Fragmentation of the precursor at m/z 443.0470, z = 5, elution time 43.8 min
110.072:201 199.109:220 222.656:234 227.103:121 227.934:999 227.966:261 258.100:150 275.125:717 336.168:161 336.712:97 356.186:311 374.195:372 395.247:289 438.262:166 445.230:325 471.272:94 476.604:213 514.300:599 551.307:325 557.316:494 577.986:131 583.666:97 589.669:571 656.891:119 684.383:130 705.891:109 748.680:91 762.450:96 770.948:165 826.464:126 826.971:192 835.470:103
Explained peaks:
y3^2	222.656
y5^2	336.712
y9^3	395.247
y10^2	656.891
y10^3	438.262
y11^3	476.604
y12^2	770.948
y12^3	514.300
y13^2	835.470
y13^3	557.316
y14^3	589.669
b2	275.125
b3	374.195
b4	445.230
b6^2	336.168
y13-H2O^2	826.464
b3-H2O	356.186
internal PE-CO	199.109
internal PE	227.103
H immonium	110.072
y13-H2O^2+i	826.971
Proposed sequence: HHVAPELDELRLELDRLR
Confidence: 99%
Modified residues: none | Molecular formula: C96H159N31O29 | Monoisotopic mass: 2210.1920 Da | Explained intensity: 70% | Cleavages seen: 10 of 17

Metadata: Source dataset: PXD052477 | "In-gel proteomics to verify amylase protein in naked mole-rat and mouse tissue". Species in the dataset: Mus musculus and Heterocephalus glaber. The protein sample was treated with trypsin for digestion. Instrument and fragmentation method: Orbitrap Exploris 480, HCD.